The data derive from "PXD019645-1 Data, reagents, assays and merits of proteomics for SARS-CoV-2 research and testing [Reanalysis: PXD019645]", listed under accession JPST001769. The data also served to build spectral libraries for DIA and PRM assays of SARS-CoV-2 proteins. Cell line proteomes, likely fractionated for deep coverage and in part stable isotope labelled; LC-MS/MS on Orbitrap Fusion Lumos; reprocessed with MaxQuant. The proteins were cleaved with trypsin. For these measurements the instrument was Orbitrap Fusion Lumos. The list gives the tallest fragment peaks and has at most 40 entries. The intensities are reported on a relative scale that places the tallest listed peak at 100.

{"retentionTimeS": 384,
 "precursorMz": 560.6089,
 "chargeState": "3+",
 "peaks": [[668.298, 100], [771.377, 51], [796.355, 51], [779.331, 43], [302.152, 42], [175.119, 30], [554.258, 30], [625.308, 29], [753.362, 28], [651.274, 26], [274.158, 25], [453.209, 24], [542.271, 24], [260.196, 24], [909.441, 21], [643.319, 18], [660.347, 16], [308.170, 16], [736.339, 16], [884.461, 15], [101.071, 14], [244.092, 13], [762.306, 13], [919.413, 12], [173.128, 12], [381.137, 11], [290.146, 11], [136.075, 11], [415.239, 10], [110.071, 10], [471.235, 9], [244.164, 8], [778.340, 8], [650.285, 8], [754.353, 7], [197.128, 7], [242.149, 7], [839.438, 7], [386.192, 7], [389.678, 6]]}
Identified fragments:
175.119,y1
290.146,y2
453.209,y3
554.258,y4
668.298,y5
796.355,y6
909.441,y7
308.170,b3
471.235,b4
542.271,b5
643.319,b6
771.377,b7
386.192,b7^2
884.461,b8
650.285,y5-H2O
651.274,y5-NH3
778.340,y6-H2O
779.331,y6-NH3
389.678,y6-H2O^2
625.308,b6-H2O
754.353,b7-NH3
242.149,int(QL)
101.071,Imm-Q
110.071,Imm-H
136.075,Imm-Y
Sequence: LGHYATQLQNTYDR
Reliability: 99%
Formula: C73H110N22O24 | Calculated monoisotopic mass: 1678.8063 Da | Cleavages seen: 11 of 13 | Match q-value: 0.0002 | Order not shown by the fragments: L1-H3